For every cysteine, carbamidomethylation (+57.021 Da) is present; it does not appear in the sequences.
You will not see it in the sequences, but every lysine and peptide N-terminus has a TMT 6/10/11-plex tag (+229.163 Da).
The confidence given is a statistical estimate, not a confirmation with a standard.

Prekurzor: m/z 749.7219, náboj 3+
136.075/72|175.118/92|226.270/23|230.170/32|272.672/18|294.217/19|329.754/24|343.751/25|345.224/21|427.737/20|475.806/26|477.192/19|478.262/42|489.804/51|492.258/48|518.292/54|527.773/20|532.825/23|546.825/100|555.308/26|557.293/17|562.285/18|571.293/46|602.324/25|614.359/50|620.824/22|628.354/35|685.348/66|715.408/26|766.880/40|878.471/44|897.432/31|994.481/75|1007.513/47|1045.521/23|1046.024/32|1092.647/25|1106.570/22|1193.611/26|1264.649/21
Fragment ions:
- y1+ +R, 175.118
- y3+ +VA, 345.224
- y5+ +QE, 602.324
- y6+ +L, 715.408
- y7+ +Y, 878.471
- y8+ +E, 1007.513
- y10+ +SV, 1193.611
- y11+ +A, 1264.649
- b6++, 427.737
- b7++ +E, 492.258
- b8++ +A, 527.773
- b9++ +S, 571.293
- b10++ +V, 620.824
- b11++ +E, 685.348
- b12++ +Y, 766.880
- b3-NH3+, 555.308
- b9-H2O++, 562.285
- Y immonium, 136.075
- tag ion, 230.170
Putative IDs:
- GREPANEASVEYLQEVAR, probability 99%
Chemical formula: C93[13C]4H156N27[15N]O33
Theoretical neutral mass: 2246.1494 Da
Explained intensity: 49%
Backbone bonds with an ion: 10 of 17
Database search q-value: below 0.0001
Protein's organism: Homo sapiens
Precursor neutral mass: 2246.144 Da
Residues the ladder does not order: G1-N6, Q14-E15, V16-A17

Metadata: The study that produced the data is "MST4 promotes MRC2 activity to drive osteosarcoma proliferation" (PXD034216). The sample comes from Homo sapiens. Sample conditions: strain: SaOS-2; material: osteosarcoma cells; tmt mix: MST4 overexpression and empty vector control, three replicates each. Digestion was done with trypsin. Recorded with HCD fragmentation (instrument: Orbitrap Fusion).